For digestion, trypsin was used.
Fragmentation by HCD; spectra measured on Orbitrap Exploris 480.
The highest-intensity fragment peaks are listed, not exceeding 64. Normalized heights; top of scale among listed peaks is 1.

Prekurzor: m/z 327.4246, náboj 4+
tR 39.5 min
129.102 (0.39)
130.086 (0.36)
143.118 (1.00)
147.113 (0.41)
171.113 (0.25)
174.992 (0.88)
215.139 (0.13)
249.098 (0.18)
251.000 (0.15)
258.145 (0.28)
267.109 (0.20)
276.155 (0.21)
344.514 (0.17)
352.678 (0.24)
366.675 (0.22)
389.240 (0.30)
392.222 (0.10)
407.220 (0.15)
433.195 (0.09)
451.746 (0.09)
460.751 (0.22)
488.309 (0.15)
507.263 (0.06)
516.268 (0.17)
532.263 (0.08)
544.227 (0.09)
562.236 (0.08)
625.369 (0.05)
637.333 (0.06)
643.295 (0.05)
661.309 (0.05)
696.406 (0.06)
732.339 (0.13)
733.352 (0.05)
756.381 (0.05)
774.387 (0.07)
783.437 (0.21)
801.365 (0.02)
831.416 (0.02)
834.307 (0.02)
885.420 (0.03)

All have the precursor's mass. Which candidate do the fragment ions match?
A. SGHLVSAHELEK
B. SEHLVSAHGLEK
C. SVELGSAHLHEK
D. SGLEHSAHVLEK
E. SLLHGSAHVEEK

The answer is SGLEHSAHVLEK, option D.

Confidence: 0.99
Ions assigned: 147.113 y1, 276.155 y2, 389.240 y3, 488.309 y4, 625.369 y5, 696.406 y6, 783.437 y7, 392.222 y7++, 460.751 y8++, 407.220 y11+++, 258.145 b3, 516.268 b10++, 344.514 b10+++, 129.102 y1-H2O, 130.086 y1-NH3, 451.746 y8-H2O++, 801.365 b8-H2O, 507.263 b10-H2O++, 143.118 int. GL-CO, 171.113 int. GL, 249.098 int. EH-H2O, 267.109 int. EH, 433.195 int. HSAH